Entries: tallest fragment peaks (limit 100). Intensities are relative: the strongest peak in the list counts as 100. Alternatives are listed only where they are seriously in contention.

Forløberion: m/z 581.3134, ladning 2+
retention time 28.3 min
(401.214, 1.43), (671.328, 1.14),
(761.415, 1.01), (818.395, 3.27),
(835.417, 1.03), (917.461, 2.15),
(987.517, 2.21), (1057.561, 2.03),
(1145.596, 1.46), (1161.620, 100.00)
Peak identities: y3+ 401.214; y5-NH3+ 671.328; b6+ 761.415; y6-NH3+ 818.395; y6+ 835.417; y7-NH3+ 917.461; b8+ 987.517; precursor+ 1161.620
Hits: {"NLVFMRPER": "90%"}
PTMs: none; Molecular formula: C51H84N16O13S; Bonds covered: 3 of 8; Taxon: Caulobacter vibrioides; Observed mass: 1160.612 Da; Residues whose order the peaks leave open: N1-V3, F4-R6, P7-E8

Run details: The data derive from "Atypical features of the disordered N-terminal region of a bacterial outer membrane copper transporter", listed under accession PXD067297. Source organism: Caulobacter vibrioides NA1000. The sample: strain: NA1000; medium: PYE. Proteins were cut into peptides with trypsin. Data acquired on timsTOF Pro.